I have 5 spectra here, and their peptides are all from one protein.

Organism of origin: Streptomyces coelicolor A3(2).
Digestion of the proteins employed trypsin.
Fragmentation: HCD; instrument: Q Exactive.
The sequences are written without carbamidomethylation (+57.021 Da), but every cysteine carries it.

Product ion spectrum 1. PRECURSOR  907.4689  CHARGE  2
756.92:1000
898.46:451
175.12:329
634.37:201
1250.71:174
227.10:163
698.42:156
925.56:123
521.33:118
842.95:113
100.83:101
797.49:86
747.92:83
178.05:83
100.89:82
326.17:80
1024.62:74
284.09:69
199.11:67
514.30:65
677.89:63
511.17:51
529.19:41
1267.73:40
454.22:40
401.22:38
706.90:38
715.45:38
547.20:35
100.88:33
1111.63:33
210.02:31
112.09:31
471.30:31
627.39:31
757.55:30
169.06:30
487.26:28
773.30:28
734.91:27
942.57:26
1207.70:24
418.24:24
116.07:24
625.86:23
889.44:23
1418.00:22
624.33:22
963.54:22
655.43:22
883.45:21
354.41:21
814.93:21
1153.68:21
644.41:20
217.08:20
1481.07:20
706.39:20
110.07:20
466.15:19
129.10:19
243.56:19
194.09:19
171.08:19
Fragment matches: 112.09 immonium R-17; 169.06 b2-18; 175.12 y1; 199.11 PE-28 internal; 217.08 DT internal; 227.10 PE internal; 284.09 b3-18; 326.17 PEV internal; 401.22 y3-17; 418.24 y3; 454.22 PEVQ internal; 514.30 y4-17; 521.33 y9^2; 529.19 b6-18; 547.20 b6; 624.33 PEVQVA internal; 625.86 y11-17^2; 627.39 y5-17; 634.37 y11^2; 644.41 y5; 677.89 y12^2; 698.42 y6-17; 706.39 y13^2; 715.45 y6; 747.92 y14-18^2; 756.92 y14^2; 773.30 b8; 797.49 y7-17; 842.95 y16^2; 898.46 p-18^2; 925.56 y8-17; 942.57 y8; 1024.62 y9-17; 1153.68 y10-17; 1250.71 y11-17; 1267.73 y11
Top candidate: EGDTGSPEVQVALLSRR
Reliability: 99%
Competing matches: none in contention

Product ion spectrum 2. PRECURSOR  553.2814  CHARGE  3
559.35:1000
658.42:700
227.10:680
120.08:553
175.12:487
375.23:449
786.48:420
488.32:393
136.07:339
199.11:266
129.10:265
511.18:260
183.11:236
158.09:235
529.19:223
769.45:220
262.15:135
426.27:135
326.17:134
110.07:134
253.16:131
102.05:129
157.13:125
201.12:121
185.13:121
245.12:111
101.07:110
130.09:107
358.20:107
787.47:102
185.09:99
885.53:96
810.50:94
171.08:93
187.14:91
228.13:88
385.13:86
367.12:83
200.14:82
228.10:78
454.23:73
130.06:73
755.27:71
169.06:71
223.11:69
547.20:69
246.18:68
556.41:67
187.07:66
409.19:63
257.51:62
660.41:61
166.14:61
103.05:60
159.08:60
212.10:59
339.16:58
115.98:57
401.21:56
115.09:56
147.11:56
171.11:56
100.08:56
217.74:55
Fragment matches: 101.07 immonium Q; 102.05 a1; 157.13 AL-28 internal; 158.09 y1-17; 159.08 a2; 169.06 b2-18; 171.11 VA internal; 175.12 y1; 183.11 LS-18 internal; 185.09 SP internal; 185.13 AL internal; 187.07 b2; 199.11 PE-28 internal; 200.14 VQ-28 internal; 201.12 LS internal; 227.10 PE internal; 228.13 VQ internal; 245.12 y2-17; 262.15 y2; 326.17 PEV internal; 358.20 y3-17; 375.23 y3; 385.13 b4-18; 454.23 PEVQ internal; 488.32 y4; 529.19 b6-18; 547.20 b6; 559.35 y5; 658.42 y6; 769.45 y7-17; 786.48 y7
Top candidate: EGDTGSPEVQVALLSR
Reliability: 99%
Competing matches: none in contention

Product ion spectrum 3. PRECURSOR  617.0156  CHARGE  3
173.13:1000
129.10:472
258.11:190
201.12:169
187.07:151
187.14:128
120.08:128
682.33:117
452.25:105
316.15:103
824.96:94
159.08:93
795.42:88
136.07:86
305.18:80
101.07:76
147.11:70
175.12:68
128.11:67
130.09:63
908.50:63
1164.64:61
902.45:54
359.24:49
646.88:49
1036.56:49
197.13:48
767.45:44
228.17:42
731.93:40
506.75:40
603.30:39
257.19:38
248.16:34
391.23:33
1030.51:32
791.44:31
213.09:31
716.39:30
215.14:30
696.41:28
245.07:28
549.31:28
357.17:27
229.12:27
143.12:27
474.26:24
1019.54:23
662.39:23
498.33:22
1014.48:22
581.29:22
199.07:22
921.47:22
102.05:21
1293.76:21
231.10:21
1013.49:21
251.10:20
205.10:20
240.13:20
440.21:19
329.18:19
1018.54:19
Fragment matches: 101.07 immonium Q; 102.05 immonium E; 120.08 immonium F; 129.10 y1-18; 130.09 y1-17; 147.11 y1; 159.08 GT internal; 173.13 a2; 187.07 DA internal; 187.14 IT-28 internal; 197.13 IT-18 internal; 201.12 b2; 205.10 FG internal; 213.09 TE-18 internal; 215.14 IT internal; 228.17 VK internal; 229.12 LD internal; 231.10 TE internal; 248.16 y2; 257.19 KK internal; 258.11 DAA internal; 305.18 y3; 316.15 b3; 357.17 DAAV internal; 440.21 b5-18; 452.25 y4; 498.33 KKQI internal; 581.29 y5; 646.88 y11^2; 682.33 y6; 696.41 y12^2; 731.93 y13^2; 767.45 y14^2; 795.42 y7; 824.96 y15^2; 908.50 y8; 1018.54 y9-18; 1019.54 y9-17; 1036.56 y9; 1164.64 y10
Top candidate: SLDAAVKKQIITEFGTK
Reliability: 99%
Competing matches: none in contention

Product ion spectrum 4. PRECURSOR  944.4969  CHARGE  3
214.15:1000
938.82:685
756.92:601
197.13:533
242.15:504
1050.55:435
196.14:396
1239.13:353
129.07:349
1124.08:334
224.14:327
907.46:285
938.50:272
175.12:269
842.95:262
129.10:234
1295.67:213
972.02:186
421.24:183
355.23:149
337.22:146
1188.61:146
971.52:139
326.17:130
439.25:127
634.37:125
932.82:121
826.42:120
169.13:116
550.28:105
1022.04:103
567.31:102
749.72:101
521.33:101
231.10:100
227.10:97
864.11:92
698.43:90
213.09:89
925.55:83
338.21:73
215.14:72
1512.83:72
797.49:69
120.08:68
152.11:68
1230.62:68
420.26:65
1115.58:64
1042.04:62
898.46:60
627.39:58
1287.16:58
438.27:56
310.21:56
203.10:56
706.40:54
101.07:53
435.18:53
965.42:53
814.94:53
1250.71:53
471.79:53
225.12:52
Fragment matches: 101.07 a1; 120.08 immonium F; 175.12 y1; 197.13 IT-18 internal; 203.10 TE-28 internal; 213.09 TE-18 internal; 214.15 a2; 215.14 IT internal; 224.14 b2-18; 225.12 b2-17; 227.10 PE internal; 231.10 TE internal; 242.15 b2; 326.17 PEV internal; 337.22 b3-18; 338.21 b3-17; 355.23 b3; 435.18 TEFG internal; 438.27 b4-18; 439.25 b4-17; 471.79 y8^2; 521.33 y9^2; 567.31 b5-18; 627.39 y5-17; 634.37 y11^2; 698.43 y6-17; 706.40 y13^2; 756.92 y14^2; 797.49 y7-17; 826.42 y23^3; 842.95 y16^2; 864.11 y24^3; 898.46 y17-18^2; 907.46 y17^2; 925.55 y8-17; 938.50 p-18^3; 938.82 p-17^3; 971.52 y18^2; 972.02 y18^2 isotope; 1022.04 y19^2; 1042.04 y20-17^2; 1050.55 y20^2; 1115.58 y21-17^2; 1124.08 y21^2; 1188.61 y22^2; 1230.62 y23-17^2; 1239.13 y23^2; 1250.71 y11-17; 1287.16 y24-17^2; 1295.67 y24^2; 1512.83 y14
Top candidate: QIITEFGTKEGDTGSPEVQVALLSRR
Reliability: 99%
Competing matches: none in contention

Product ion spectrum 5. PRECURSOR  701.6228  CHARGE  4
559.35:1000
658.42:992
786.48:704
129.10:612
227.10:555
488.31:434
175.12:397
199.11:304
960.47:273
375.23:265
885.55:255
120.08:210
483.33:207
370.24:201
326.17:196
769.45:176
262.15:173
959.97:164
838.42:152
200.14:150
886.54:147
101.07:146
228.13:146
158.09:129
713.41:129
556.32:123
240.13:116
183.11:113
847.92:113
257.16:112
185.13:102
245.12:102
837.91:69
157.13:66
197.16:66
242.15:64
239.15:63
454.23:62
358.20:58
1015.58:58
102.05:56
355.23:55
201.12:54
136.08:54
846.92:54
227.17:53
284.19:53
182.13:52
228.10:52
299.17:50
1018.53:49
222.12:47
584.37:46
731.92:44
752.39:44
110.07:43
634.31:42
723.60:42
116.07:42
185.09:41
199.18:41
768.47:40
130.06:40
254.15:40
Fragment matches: 101.07 immonium Q; 102.05 immonium E; 120.08 b2-18^2; 157.13 AL-28 internal; 158.09 y1-17; 175.12 y1; 183.11 LS-18 internal; 185.09 SP internal; 185.13 AL internal; 199.11 PE-28 internal; 199.18 II-28 internal; 200.14 VQ-28 internal; 201.12 LS internal; 227.10 PE internal; 227.17 II internal; 228.10 PE internal isotope; 228.13 VQ internal; 239.15 b2-18; 240.13 b2-17; 242.15 QI internal; 245.12 y2-17; 257.16 b2; 262.15 y2; 284.19 VAL internal; 299.17 QVA internal; 326.17 PEV internal; 355.23 QII internal; 358.20 y3-17; 370.24 b3; 375.23 y3; 454.23 PEVQ internal; 483.33 b4; 488.31 y4; 556.32 y10^2; 559.35 y5; 584.37 b5; 658.42 y6; 713.41 b6; 768.47 y7-18; 769.45 y7-17; 786.48 y7; 837.91 b16-18^2; 838.42 b16-17^2; 846.92 b16^2; 885.55 y8; 959.97 b18^2; 960.47 b18^2 isotope
Top candidate: KQIITEFGTKEGDTGSPEVQVALLSR
Reliability: 99%
Competing matches: none in contention

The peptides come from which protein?
Small ribosomal subunit protein uS15 (rpsO, O86655).

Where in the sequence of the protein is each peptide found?
SLDAAVKKQIITEFGTK (2-18), KQIITEFGTKEGDTGSPEVQVALLSR (9-34), QIITEFGTKEGDTGSPEVQVALLSRR (10-35), EGDTGSPEVQVALLSR (19-34), EGDTGSPEVQVALLSRR (19-35).

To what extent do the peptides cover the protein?
Covered: 34 of 95 residues = 36%.